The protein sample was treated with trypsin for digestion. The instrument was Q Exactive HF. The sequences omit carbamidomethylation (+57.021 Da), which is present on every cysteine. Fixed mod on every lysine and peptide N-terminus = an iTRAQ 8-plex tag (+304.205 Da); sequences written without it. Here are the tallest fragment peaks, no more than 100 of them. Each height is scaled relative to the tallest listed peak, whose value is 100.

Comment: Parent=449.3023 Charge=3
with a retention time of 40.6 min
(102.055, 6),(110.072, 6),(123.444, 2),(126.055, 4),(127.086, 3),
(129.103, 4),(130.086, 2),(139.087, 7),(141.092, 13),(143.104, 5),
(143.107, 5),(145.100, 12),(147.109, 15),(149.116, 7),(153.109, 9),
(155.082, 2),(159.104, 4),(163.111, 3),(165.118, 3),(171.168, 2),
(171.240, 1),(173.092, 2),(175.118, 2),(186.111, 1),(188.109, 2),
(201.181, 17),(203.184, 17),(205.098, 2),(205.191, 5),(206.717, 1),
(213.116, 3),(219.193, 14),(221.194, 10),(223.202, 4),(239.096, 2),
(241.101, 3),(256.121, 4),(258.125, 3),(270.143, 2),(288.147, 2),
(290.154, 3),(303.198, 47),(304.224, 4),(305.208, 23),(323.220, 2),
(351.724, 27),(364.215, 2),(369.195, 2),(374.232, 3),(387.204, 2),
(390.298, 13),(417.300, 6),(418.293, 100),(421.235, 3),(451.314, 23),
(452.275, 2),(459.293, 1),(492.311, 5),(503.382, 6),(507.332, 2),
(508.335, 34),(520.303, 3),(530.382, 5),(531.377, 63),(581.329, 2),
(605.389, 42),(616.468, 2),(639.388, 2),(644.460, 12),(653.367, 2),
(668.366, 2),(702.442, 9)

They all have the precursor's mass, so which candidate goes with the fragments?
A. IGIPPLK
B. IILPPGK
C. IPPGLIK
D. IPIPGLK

The answer is IILPPGK, option B.

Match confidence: 90%
Next best: ILIPPGK [10%]
Explained peaks, taking the likeliest candidate: int PG-28 (127.086), int PG (155.082), y_3^2 (303.198), intact tag (305.208), y_4^2 (351.724), a_1 (390.298), b_1 (418.293), y_1 (451.314), a_2 (503.382), y_2 (508.335), b_2 (531.377), y_3 (605.389), a_3 (616.468), b_3 (644.460), y_4 (702.442)